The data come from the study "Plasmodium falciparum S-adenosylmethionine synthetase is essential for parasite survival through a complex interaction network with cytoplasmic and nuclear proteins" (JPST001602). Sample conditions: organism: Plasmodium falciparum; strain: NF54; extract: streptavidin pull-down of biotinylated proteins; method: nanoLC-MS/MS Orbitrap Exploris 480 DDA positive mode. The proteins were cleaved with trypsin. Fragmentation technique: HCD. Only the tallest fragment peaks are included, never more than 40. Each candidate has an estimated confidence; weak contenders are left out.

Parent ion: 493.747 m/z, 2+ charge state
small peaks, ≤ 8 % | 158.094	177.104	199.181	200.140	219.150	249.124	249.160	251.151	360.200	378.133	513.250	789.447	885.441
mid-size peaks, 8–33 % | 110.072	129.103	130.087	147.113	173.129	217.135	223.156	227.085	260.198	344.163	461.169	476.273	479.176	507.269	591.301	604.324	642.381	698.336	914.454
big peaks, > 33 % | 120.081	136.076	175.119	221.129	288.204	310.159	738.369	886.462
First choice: TFFDDTIK, probability 99%
Elemental formula: C46H67N9O15 | Theoretical neutral mass: 985.4757 Da | Cleavages seen: 6 of 7 | Observed mass: 985.479 Da | Residues the ladder does not order: D5-T6
Peak annotations:
y1	147.11
y2	260.20
y4	476.27
y5	591.30
y6	738.37
y7	885.44
b2	249.12
y1-H2O	129.10
y1-NH3	130.09
a2	221.13
internal FDD	378.13
internal FDDT	479.18
imm F	120.08